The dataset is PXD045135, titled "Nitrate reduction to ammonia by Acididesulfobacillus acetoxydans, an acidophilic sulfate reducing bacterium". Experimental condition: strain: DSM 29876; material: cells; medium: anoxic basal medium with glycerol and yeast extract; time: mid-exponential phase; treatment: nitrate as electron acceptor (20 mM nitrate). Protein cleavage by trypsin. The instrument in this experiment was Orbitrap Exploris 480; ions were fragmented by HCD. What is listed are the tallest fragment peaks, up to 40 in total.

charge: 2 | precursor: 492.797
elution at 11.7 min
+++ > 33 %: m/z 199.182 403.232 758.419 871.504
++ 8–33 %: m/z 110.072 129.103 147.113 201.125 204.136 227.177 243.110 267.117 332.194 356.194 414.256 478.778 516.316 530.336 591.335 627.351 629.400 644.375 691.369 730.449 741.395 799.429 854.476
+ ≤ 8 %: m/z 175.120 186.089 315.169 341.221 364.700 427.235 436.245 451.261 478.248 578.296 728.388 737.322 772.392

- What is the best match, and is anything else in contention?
  ILNQIAQGK
Confidence: 0.99

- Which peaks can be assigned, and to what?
  147.113	y1 +K
204.136	y2 +G
332.194	y3 +Q
403.232	y4 +A
516.316	y5 +I
644.375	y6 +Q
758.419	y7 +N
871.504	y8 +L
227.177	b2 +IL
341.221	b3 +N
129.103	y1-H2O
315.169	y3-NH3
627.351	y6-NH3
741.395	y7-NH3
854.476	y8-NH3
199.182	a2
186.089	internal QG
243.110	internal NQ
356.194	internal LNQ
427.235	internal NQIA

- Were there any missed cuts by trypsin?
  Count: 0.

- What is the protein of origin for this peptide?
  ATPase (DEACI_0020, A0A8S0W1J7), residues 314 to 322.